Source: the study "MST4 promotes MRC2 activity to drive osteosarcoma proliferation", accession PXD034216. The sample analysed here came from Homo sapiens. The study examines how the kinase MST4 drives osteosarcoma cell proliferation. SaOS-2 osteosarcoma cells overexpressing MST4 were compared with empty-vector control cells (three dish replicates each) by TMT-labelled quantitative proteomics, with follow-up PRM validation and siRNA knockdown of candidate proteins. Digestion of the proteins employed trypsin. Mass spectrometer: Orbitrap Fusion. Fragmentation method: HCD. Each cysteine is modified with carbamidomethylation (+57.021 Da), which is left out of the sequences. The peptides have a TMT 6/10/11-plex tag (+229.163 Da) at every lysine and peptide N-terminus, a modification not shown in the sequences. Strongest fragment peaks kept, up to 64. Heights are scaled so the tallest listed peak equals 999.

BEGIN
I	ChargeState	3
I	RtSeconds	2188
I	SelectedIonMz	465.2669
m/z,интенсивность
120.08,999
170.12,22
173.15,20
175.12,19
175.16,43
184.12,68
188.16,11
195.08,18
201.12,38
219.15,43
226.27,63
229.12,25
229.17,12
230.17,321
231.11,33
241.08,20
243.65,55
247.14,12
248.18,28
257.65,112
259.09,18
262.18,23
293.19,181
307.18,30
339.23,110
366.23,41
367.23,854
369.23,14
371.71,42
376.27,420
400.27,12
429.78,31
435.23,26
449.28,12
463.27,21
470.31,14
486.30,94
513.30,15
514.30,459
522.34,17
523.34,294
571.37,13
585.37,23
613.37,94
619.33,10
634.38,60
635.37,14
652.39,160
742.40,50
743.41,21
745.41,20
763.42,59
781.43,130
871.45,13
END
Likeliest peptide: HFVEEFK
Certainty: almost certain, 98%
Alternatives: n/a
Molecular formula: C61[13C]8H102N12[15N]2O16; Calculated monoisotopic mass: 1392.7807 Da; Backbone bonds with an ion: 6 of 6; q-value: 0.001; Precursor neutral mass: 1392.779 Da; Order not fixed by the main ion series: none
Ion assignments:
y1 376.27
y2 523.34
y2^2 262.18
y3 652.39
y4 781.43
b1 367.23
b1^2 184.12
b2 514.30
b2^2 257.65
b3 613.37
b3^2 307.18
b4 742.40
b4^2 371.71
b5 871.45
y3-18 634.38
y4-18 763.42
a1 339.23
a2 486.30
a3 585.37
internal VE-28 201.12
internal FV-28 219.15
internal VE 229.12
internal EE-18 241.08
internal FV 247.14
internal EE 259.09
immonium F 120.08
whole tag 230.17